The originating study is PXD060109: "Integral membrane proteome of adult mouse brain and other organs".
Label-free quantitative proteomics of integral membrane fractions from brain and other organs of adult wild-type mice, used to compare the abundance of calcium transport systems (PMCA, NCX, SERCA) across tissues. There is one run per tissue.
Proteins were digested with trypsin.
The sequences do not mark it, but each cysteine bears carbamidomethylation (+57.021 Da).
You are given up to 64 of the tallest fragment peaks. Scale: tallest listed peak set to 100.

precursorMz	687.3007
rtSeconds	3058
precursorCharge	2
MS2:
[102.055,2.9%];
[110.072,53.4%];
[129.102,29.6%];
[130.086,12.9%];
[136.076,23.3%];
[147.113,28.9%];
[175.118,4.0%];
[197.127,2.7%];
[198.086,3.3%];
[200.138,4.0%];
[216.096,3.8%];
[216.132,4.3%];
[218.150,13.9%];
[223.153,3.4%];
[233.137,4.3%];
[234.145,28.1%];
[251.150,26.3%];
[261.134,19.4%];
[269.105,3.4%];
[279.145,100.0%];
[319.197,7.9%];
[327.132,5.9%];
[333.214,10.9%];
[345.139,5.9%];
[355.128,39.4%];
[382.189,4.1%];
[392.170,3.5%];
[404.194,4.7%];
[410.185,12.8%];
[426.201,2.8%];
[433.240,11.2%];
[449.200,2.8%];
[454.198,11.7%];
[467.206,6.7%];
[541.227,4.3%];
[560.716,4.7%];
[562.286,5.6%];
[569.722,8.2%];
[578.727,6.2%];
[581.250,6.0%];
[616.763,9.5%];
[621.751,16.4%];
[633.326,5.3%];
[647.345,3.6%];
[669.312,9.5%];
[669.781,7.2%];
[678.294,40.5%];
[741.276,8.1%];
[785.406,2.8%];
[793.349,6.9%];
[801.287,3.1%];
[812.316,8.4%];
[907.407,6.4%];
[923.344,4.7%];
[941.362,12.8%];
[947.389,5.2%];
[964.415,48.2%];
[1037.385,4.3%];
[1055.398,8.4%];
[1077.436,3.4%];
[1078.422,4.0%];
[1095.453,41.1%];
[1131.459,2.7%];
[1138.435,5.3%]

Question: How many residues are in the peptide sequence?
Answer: It has 12 residues.

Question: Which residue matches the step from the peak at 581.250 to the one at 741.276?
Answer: Measured gap 160.026 versus residue mass 160.031: a match to cysteine (C) with carbamidomethylation.

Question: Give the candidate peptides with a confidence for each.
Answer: {"(+27.99)-IHMGNCAENTAK": "85%", "another sequence or form": "15%"}

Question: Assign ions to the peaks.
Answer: 102.055 = imm(E), 110.072 = imm(H), 129.102 = y1-H2O, 130.086 = y1-NH3, 147.113 = y1, 198.086 = int(NT-H2O), 200.138 = y2-H2O, 216.096 = int(NT), 218.150 = y2, 251.150 = a2, 261.134 = b2-H2O, 269.105 = int(HM), 279.145 = b2, 319.197 = y3, 327.132 = int(ENT-H2O), 345.139 = int(ENT), 382.189 = a3, 392.170 = b3-H2O, 410.185 = b3, 433.240 = y4, 449.200 = b4-H2O, 454.198 = y8²⁺, 467.206 = b4, 562.286 = y5, 569.722 = b10-H2O²⁺, 578.727 = b10²⁺, 581.250 = b5, 616.763 = y11²⁺, 633.326 = y6, 678.294 = p-H2O²⁺, 741.276 = b6, 793.349 = y7, 812.316 = b7, 923.344 = b8-H2O, 941.362 = b8, 947.389 = y9-NH3, 964.415 = y9, 1037.385 = b9-H2O, 1055.398 = b9, 1077.436 = y10-H2O, 1078.422 = y10-NH3, 1095.453 = y10, 1138.435 = b10-H2O